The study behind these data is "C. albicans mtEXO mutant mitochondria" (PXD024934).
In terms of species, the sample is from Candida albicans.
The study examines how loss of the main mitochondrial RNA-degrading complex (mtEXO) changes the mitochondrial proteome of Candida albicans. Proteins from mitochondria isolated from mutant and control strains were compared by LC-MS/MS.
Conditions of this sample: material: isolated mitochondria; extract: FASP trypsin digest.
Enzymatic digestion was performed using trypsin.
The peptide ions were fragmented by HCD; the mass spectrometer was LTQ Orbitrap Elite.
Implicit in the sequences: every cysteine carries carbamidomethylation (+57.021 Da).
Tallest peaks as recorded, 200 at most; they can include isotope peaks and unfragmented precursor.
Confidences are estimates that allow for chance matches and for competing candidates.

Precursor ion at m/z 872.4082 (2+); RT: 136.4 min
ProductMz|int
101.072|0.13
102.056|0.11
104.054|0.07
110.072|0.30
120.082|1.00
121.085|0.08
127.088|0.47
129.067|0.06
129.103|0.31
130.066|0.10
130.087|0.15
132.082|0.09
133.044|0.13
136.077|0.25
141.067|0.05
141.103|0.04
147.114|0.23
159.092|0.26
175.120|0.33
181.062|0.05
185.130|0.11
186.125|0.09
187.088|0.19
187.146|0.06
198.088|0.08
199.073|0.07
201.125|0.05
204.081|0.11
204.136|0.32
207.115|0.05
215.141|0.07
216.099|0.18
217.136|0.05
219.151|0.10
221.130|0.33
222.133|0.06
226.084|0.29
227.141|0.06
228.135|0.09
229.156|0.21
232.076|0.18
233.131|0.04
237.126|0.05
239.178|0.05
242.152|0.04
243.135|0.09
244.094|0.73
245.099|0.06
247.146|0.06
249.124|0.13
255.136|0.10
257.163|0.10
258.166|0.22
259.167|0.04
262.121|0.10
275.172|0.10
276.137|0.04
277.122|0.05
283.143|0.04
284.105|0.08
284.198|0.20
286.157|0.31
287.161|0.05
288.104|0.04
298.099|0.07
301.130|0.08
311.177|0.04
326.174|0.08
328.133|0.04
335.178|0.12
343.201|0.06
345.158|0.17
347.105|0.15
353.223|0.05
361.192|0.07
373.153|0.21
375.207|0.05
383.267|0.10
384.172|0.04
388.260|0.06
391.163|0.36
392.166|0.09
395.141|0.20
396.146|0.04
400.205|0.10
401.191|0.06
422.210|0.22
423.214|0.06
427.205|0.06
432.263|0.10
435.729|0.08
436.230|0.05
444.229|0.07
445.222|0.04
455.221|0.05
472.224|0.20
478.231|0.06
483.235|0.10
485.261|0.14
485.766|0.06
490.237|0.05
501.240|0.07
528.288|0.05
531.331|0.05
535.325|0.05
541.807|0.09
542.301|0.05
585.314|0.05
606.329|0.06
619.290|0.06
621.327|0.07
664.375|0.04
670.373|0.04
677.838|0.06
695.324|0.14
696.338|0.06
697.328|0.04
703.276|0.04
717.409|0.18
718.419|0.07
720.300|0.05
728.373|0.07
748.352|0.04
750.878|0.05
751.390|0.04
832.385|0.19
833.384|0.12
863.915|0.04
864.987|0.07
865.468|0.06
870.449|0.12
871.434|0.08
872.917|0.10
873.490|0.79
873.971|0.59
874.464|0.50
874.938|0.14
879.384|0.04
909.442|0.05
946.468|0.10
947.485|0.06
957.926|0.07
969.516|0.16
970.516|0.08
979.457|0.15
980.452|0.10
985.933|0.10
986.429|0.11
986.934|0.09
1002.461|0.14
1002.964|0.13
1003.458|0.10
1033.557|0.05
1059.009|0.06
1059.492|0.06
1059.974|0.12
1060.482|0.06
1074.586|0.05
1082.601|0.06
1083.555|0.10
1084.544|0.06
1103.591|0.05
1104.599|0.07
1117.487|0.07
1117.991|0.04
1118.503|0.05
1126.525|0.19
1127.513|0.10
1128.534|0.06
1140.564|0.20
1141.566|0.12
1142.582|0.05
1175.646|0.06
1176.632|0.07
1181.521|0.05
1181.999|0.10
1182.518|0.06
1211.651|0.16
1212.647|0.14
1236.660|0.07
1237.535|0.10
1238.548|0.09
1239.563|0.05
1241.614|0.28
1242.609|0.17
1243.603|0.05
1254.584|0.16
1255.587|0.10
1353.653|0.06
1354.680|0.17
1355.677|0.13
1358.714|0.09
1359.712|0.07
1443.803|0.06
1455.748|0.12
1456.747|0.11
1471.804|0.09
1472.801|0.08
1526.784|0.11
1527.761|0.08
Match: ENFVQFFHCISMGK (almost certain, 99%)
Chemical formula: C79H114N20O21S2; Calculated monoisotopic mass: 1742.7909 Da; Error: +6.3 ppm; Bond coverage: 11 of 13; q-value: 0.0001; From protein: Mrs7p (MRS7, A0A1D8PCG9); Protein positions: 241-254; Neutral mass: 1742.802 Da
Assignments: 101.072 [imm Q], 102.056 [a1+], 104.054 [imm M], 110.072 [imm H], 120.082 [imm F], 121.085 [imm F iso1], 129.103 [y1-H2O+], 130.087 [y1-NH3+], 133.044 [imm C(cam)], 147.114 [y1+], 186.125 [y2-H2O+], 204.136 [y2+], 216.099 [a2+], 226.084 [b2-H2O+], 244.094 [b2+], 245.099 [b2+ iso1], 335.178 [y3+], 361.192 [int NFV], 373.153 [b3-H2O+], 375.207 [int FVQ], 391.163 [b3+], 392.166 [b3+ iso1], 422.210 [y4+], 423.214 [y4+ iso1], 472.224 [b4-H2O+], 490.237 [b4+], 695.324 [y6+], 832.385 [y7+], 833.384 [y7+ iso1], 979.457 [y8+], 980.452 [y8+ iso1], 1126.525 [y9+], 1254.584 [y10+], 1255.587 [y10+ iso1], 1353.653 [y11+]
Likely interfering peptide: VWNTIGECMATLTGHNDWVSAVR, charge 3, m/z 873.09; its peaks: 175.120 [y1+], 286.157 [b2+], 531.331 [y5+], 717.409 [y6+], 1140.564 [y10+], 1241.614 [y11+], 1455.748 [y13+], 1526.784 [y14+]